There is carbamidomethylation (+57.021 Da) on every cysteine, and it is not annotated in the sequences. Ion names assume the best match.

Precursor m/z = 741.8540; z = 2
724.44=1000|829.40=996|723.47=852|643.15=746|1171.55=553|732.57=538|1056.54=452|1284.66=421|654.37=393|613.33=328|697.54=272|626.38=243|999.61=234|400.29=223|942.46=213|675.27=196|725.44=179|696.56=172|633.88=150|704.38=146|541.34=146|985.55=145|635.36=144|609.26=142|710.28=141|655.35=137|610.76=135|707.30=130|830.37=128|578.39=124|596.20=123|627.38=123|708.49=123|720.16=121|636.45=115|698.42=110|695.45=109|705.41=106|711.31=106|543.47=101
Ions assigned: 613.33: y_5, 829.40: y_7, 942.46: y_8, 999.61: y_9, 1056.54: y_10, 1171.55: y_11, 1284.66: y_12, 643.15: y_12²⁺, 541.34: b_6, 654.37: b_7, 985.55: b_10, 596.20: y_5-NH3, 633.88: y_12-H2O²⁺, 723.47: b_8-H2O, 732.57: p-H2O²⁺, 655.35: b_7 13C, 830.37: y_7 13C
Interpretation: VVLDGGLSEDQVHD
ID confidence: confident
Molecular formula: C62H99N17O25 | Mass error: -4.3 ppm | Intensity explained: 61% | Protein's organism: Myxococcus xanthus | Cleavage: one end was not made by the enzyme | Residues whose order the peaks leave open: S8-E9, Q11-D14

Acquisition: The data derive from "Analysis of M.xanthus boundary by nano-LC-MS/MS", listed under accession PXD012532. Sample organism: Myxococcus xanthus DK 1622. Sample conditions: strain: DK1622; material: colony cells from interaction zone; medium: CTT agar (1.5%); pairing: wild type with wild type (non-boundary); genotype: wild type. Proteins were digested with trypsin. Spectra were acquired by CID fragmentation; the instrument was LTQ Orbitrap Velos. The fragment scans are low resolution (about ±0.5 m/z).